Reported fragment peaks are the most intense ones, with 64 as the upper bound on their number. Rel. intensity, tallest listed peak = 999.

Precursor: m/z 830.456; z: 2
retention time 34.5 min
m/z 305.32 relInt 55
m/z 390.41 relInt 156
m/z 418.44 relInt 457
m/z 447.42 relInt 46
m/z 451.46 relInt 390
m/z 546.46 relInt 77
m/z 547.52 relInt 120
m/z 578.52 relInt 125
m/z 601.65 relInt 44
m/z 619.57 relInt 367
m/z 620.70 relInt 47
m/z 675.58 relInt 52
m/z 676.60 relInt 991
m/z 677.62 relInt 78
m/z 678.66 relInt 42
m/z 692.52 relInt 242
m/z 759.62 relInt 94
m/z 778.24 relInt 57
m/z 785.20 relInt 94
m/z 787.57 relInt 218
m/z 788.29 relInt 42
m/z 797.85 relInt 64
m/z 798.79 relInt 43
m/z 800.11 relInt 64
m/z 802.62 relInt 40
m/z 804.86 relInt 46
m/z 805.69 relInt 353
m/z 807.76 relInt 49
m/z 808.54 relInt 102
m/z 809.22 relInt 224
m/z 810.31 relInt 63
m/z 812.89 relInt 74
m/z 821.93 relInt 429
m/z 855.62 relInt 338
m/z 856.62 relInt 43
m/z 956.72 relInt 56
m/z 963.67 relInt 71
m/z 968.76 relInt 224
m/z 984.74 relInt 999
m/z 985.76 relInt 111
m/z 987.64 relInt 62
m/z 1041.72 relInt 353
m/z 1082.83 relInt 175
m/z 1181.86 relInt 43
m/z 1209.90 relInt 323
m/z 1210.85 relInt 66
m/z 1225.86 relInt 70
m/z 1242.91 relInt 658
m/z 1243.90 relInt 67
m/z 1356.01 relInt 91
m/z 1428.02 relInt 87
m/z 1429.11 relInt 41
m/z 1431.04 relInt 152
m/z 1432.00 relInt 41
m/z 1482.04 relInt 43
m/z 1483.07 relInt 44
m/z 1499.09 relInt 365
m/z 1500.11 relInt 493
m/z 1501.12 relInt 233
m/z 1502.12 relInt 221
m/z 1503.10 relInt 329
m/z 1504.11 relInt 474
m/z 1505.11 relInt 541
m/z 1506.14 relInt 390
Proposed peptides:
  [TMTpro]-IC[Carbamidomethyl]NYEGPAK[TMTpro] - 99%
PTMs: a TMTpro tag on the N-terminus, carbamidomethylation on C2 and a TMTpro tag on K9
Formula: C61[13C]14H120N14[15N]4O21S
Share of listed intensity explained: 60%
Bond coverage: 7 of 8
Source protein: Nuclear factor NF-kappa-B p100 subunit (NFKB2, Q00653)
Protein positions: 82-90
Organism: Homo sapiens
Fragment matches: 984.74 is b5 | 676.60 is y4 | 1242.91 is y8 | 418.44 is b1 | 821.93 is prec-H2O(2+) | 451.46 is y1 | 619.57 is y3 | 805.69 is y5 | 1041.72 is b6 | 855.62 is b4 | 1209.90 is b8 | 692.52 is b3 | 968.76 is y6 | 787.57 is y5-H2O | 1082.83 is y7 | 390.41 is a1 | 578.52 is b2 | 985.76 is b5 13C | 677.62 is y4 13C | 1225.86 is y8-NH3 | 1243.90 is y8 13C | 1210.85 is b8 13C | 956.72 is a5 | 675.58 is b3-NH3 | 620.70 is y3 13C | 601.65 is y3-H2O | 856.62 is b4 13C | 1181.86 is a8

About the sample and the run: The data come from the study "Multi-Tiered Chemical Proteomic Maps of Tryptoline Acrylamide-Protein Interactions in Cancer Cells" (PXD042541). Sample organism: Homo sapiens. Sample conditions: strain: Ramos; material: cells. Proteins were proteolysed with trypsin. The data were collected using CID fragmentation. Fragments were measured at unit resolution, so match them within 0.5 m/z.